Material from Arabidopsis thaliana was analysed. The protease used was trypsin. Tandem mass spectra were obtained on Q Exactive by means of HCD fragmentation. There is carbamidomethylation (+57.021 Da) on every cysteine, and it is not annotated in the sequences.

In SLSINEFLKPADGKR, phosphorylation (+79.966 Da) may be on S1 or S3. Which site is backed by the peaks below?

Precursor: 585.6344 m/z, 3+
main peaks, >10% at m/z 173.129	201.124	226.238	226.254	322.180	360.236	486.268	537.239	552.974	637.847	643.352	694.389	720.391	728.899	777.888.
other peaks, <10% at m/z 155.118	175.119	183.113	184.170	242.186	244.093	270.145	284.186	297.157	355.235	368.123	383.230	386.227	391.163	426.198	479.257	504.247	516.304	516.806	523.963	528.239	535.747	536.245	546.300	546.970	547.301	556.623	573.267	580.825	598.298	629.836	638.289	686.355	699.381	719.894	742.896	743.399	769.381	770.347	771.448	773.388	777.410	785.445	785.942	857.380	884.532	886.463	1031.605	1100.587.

When tested against b2 at 201.124 and y13²⁺ at 777.888, the placement at S3 holds and the placement at S1 does not. The modification resides on S3; written in full, SLS[Phospho]INEFLKPADGKR.

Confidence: 0.99
Annotated peaks: a2 at 173.129 | y1 at 175.119 | b2-H2O at 183.113 | b2 at 201.124 | int LK at 242.186 | int NE at 244.093 | b3-H3PO4 at 270.145 | y6²⁺ at 322.180 | y3 at 360.236 | b3 at 368.123 | b4-H3PO4 at 383.230 | y7²⁺ at 386.227 | int NEF at 391.163 | int INEF at 504.247 | y9²⁺ at 516.304 | y9²⁺ M+1 at 516.806 | y5 at 546.300 | precursor-H3PO4³⁺ at 552.974 | y14³⁺ at 556.623 | y10²⁺ at 580.825 | y11²⁺ at 637.847 | y6 at 643.352 | y12²⁺ at 694.389 | y13-H3PO4²⁺ at 728.899 | y13-NH3²⁺ at 769.381 | y7 at 771.448 | b7-H3PO4 at 773.388 | y13²⁺ at 777.888 | y14-H3PO4²⁺ at 785.445 | y14-H3PO4²⁺ M+1 at 785.942 | y8 at 884.532 | b8-H3PO4 at 886.463 | y9 at 1031.605